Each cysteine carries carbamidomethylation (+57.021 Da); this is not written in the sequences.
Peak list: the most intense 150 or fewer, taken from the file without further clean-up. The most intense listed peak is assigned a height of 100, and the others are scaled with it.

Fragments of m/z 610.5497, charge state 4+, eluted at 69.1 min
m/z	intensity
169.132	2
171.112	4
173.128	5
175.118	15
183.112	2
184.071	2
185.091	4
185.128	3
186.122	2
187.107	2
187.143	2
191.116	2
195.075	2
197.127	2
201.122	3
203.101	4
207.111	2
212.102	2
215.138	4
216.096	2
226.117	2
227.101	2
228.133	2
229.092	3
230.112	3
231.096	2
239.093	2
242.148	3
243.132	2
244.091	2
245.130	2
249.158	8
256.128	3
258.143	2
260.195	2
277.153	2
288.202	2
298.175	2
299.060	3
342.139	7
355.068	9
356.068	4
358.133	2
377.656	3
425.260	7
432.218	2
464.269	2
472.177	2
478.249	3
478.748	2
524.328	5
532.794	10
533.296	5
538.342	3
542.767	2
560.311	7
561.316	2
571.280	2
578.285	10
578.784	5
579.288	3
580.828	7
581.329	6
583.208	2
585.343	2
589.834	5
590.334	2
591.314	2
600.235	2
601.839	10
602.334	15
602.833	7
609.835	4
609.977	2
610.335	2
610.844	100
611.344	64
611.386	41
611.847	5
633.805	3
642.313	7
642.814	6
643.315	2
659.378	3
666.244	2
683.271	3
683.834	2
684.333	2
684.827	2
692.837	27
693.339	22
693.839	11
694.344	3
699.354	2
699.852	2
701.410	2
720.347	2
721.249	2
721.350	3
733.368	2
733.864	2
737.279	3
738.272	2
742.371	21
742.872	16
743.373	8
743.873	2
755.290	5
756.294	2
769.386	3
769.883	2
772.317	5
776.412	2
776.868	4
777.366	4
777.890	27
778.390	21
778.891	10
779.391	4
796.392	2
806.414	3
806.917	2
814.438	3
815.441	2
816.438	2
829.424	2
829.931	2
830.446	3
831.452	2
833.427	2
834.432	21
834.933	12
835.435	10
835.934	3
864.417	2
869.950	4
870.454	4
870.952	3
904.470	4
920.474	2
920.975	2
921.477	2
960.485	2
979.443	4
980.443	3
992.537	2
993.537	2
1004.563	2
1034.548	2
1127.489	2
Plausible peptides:
1. NNENQTALAVTQAECRDVLHR: very high, 99%
Precursor error: -1.0 ppm
Explained intensity: 42%
Bonds covered: 16 of 20
Source protein: Kinectin 1 (KTN1, A0A671USY5)
Protein's organism: Sparus aurata
Measured neutral mass: 2438.170 Da
Interpreted peaks: y11^2 (692.837), y13^2 (777.890), y11^2 13C (693.339), y12^2 (742.371), y14^2 (834.432), y13^2 13C (778.390), y12^2 13C (742.872), y1 (175.118), y14^2 13C (834.933), y11^2 13C2 (693.839), y14^2 13C2 (835.435), y13^2 13C2 (778.891), y9^2 (578.285), y12^2 13C2 (743.373), y10^2 (642.313), y3 (425.260), y10^2 13C (642.814), b7 (772.317), int VT-CO (173.128), b7-NH3 (755.290), y9^2 13C (578.784), y4 (524.328), y15^2 13C (870.454), y15^2 (869.950), y13^2 13C3 (779.391), int AV (171.112), y10-NH3^2 (633.805), int VT (201.122), y7^2 (478.249), b2 (229.092), y14^2 13C3 (835.934), y15^2 13C2 (870.952), y11^2 13C3 (694.344), int QT (230.112), y9^2 13C2 (579.288), b6-H2O (683.271), int AL (185.128), y16^2 (920.474), y11-H2O^2 13C (684.333), y8^2 (542.767), y10^2 13C2 (643.315), y12-NH3^2 (733.864), int QT-H2O (212.102), b3 (358.133), y12^2 13C3 (743.873), b4 (472.177), int NE (244.091), y16^2 13C2 (921.477), b5 (600.235), int NE-CO (216.096), int VT-H2O (183.112), y7^2 13C (478.748), y12-H2O^2 (733.368), y11-H2O^2 (683.834), y16^2 13C (920.975), b7-NH3 13C (756.294), b5-NH3 (583.208)
Probable second peptide in the scan: GDERLPAGTDDYIHIR (3+), giving y2 (288.202), y4 (538.342), b5 (571.280), y5 (701.410), b8 (796.392), b11 (1127.489)

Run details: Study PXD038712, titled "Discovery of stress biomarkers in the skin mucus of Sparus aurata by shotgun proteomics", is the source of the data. Derived from Sparus aurata. Sample details: material: skin mucus; treatment: hypoxia. The digestion used trypsin. Spectra from Q Exactive.